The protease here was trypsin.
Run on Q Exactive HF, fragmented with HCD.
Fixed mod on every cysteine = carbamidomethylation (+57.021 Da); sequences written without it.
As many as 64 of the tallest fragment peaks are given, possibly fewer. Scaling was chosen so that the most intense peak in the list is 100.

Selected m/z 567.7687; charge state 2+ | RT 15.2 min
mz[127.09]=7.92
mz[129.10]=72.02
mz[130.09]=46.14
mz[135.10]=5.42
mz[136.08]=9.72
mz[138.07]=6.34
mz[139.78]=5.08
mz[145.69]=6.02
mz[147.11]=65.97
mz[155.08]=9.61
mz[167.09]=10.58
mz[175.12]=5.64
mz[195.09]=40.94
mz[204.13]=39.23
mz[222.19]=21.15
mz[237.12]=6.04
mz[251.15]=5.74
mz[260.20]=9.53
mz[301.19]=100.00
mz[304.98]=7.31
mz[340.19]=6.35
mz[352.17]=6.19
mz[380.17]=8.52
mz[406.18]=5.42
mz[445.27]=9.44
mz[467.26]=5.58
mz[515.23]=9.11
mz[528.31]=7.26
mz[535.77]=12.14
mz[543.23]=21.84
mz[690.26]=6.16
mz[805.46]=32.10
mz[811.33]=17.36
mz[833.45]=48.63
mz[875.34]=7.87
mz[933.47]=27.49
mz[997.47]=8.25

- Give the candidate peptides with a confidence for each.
    HGGQYM[Oxidation]GQLK: 99%

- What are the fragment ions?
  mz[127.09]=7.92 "?"
mz[129.10]=72.02 "y1-H2O"
mz[130.09]=46.14 "y1-NH3"
mz[135.10]=5.42 "?"
mz[136.08]=9.72 "imm. Y"
mz[138.07]=6.34 "?"
mz[139.78]=5.08 "?"
mz[145.69]=6.02 "?"
mz[147.11]=65.97 "y1"
mz[155.08]=9.61 "?"
mz[167.09]=10.58 "a2"
mz[175.12]=5.64 "?"
mz[195.09]=40.94 "b2"
mz[204.13]=39.23 "?"
mz[222.19]=21.15 "?"
mz[237.12]=6.04 "?"
mz[251.15]=5.74 "?"
mz[260.20]=9.53 "y2"
mz[301.19]=100.00 "?"
mz[304.98]=7.31 "?"
mz[340.19]=6.35 "?"
mz[352.17]=6.19 "a4"
mz[380.17]=8.52 "b4"
mz[406.18]=5.42 "?"
mz[445.27]=9.44 "y4"
mz[467.26]=5.58 "?"
mz[515.23]=9.11 "a5"
mz[528.31]=7.26 "y5-CH4SO"
mz[535.77]=12.14 "precursor-CH4SO++"
mz[543.23]=21.84 "b5"
mz[690.26]=6.16 "b6"
mz[805.46]=32.10 "?"
mz[811.33]=17.36 "?"
mz[833.45]=48.63 "?"
mz[875.34]=7.87 "b8"
mz[933.47]=27.49 "y9-CH4SO"
mz[997.47]=8.25 "y9"